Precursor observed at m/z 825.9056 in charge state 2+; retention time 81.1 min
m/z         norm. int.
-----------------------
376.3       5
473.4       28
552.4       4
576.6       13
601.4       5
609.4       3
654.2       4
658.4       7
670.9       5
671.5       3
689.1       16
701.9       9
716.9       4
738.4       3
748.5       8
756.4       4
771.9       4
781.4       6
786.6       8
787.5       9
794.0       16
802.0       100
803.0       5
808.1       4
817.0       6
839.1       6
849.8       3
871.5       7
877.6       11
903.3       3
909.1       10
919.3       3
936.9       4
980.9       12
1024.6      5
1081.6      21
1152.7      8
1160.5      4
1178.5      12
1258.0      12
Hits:
1. TFSYAGFEM(+15.99)QPK(+229.16) [99%]
Precursor error: +0.2 ppm; Intensity explained: 36%; Backbone bonds with an ion: 10 of 11; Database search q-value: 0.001; Species: Homo sapiens; Observed mass: 1649.797 Da; Order not fixed by the main ion series: T1-F2
Assigned peaks:
  473.4 y_2
  1081.6 y_7
  1178.5 b_10
  877.6 y_5
  701.9 y_10²⁺
  1152.7 y_8
  748.5 y_4
  658.4 y_9²⁺
  817.0 precursor-H2O²⁺
  376.3 y_1
  1024.6 y_6
  601.4 y_3
  1160.5 b_10-H2O
  756.4 b_7-H2O
  552.4 b_5-H2O
  903.3 b_8
  609.4 b_6-H2O

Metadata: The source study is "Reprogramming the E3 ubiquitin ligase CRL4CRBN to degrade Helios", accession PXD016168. In terms of species, the sample is from Homo sapiens. Sample details: run type: fraction series; strain: Jurkat; material: cells; health: T-cell acute lymphoblastic leukemia cell line; time: 4 hours; tmt channels: vehicle (DMSO) x3, ALV1 1 µM, ALV2 1 µM; fraction: 22. The protease here was trypsin. Note that the data were acquired on Orbitrap Fusion Lumos with CID fragmentation. Fragment masses are of low resolution, good to about 0.5 m/z.